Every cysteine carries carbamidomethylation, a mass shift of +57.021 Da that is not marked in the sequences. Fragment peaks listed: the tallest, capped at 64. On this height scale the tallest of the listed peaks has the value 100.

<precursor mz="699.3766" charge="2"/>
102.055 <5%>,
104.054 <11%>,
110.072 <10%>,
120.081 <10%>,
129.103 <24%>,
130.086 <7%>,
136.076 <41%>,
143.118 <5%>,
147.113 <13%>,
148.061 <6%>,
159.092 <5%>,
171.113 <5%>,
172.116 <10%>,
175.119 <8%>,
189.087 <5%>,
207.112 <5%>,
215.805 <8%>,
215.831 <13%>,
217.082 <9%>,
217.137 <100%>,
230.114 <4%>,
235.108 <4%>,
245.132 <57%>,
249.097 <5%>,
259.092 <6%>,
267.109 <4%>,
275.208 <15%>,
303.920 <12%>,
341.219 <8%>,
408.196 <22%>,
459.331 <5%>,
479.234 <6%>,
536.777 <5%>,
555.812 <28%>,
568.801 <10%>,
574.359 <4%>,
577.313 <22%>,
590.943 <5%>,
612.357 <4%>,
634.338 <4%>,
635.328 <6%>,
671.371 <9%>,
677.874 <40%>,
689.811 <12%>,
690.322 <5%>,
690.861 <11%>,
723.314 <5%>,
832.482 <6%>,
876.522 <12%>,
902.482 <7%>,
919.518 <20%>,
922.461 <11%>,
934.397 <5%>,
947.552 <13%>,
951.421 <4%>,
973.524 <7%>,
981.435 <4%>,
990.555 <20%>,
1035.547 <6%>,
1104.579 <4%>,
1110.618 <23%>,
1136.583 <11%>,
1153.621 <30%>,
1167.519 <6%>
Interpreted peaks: 104.05 immonium M | 129.10 y_1-H2O | 130.09 y_1-NH3 | 136.08 immonium Y | 147.11 y_1 | 207.11 int YA-CO | 217.14 a_2 | 235.11 int YA | 245.13 b_2 | 275.21 y_2 | 408.20 b_3 | 459.33 y_4 | 479.23 b_4 | 568.80 y_10-NH3++ | 574.36 y_5 | 577.31 y_10++ | 690.86 precursor-NH3++ | 832.48 y_7 | 902.48 y_8-NH3 | 919.52 y_8 | 973.52 y_9-NH3 | 990.56 y_9 | 1136.58 y_10-NH3 | 1153.62 y_10
Proposed peptide: MIYASSK(+43.01)DAIKK
Chance of being right: 90%
Close rivals: n/a
Modified residues: carbamylation on K7
Chemical formula: C61H104N16O19S
Monoisotopic mass: 1396.7384 Da
Precursor error: +0.2 ppm
Explained intensity: 57%
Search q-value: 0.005
Observed mass: 1396.739 Da

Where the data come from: Sample from Mus musculus. Peptides were produced with trypsin as the protease. Instrument: Q Exactive HF-X, HCD.